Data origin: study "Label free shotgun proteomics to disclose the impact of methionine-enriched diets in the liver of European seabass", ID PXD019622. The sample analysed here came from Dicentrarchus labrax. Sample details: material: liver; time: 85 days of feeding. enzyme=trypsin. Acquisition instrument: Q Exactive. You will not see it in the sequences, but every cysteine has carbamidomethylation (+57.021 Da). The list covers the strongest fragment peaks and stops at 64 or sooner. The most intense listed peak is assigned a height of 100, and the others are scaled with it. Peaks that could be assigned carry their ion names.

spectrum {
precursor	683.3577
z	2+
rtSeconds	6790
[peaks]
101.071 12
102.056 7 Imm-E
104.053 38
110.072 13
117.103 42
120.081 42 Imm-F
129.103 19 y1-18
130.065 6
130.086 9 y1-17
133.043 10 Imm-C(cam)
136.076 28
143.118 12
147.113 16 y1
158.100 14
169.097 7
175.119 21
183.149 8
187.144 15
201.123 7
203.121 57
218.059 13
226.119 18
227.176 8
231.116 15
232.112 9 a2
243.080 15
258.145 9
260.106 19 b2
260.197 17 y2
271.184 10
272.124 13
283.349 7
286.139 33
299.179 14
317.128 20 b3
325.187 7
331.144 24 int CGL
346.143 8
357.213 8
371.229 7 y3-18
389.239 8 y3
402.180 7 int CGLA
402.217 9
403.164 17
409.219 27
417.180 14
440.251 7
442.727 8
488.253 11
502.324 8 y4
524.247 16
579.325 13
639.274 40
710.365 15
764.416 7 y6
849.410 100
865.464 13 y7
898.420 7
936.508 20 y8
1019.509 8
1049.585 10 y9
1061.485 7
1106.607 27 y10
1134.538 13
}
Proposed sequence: VCGLATFDIELK
Estimated probability: 99%
Not ruled out: none in contention
Molecular formula: C61H100N14O19S
Explained intensity: 28%
Cleavages seen: 9 of 11
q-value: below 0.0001
Protein match: Density-regulated protein (denr, A0A8P4KLF0)
Location: 129-140
Neutral mass: 1364.701 Da